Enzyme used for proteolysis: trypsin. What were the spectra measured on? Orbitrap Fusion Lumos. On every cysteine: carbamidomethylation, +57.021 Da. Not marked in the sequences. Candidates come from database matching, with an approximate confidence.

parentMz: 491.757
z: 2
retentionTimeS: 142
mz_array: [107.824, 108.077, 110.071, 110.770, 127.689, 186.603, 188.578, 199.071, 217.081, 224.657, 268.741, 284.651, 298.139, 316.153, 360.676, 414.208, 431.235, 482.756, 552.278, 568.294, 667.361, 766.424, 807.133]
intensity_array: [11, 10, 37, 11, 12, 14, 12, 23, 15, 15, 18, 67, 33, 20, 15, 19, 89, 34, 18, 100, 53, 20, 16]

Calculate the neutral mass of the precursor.
A neutral mass of 981.499 Da follows from (m/z − 1.00728) × 2.

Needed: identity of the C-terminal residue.
That is arginine (R).

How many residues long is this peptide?
9 residues.

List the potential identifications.
ESVVHAGQR
Confidence: 99%

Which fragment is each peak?
110.071 [H immonium], 199.071 [b2-H2O], 217.081 [b2], 284.651 [y5++], 298.139 [b3-H2O], 316.153 [b3], 414.208 [y4-NH3], 431.235 [y4], 482.756 [precursor-H2O++], 552.278 [b5], 568.294 [y5], 667.361 [y6], 766.424 [y7]

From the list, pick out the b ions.
b2, b3 and b5.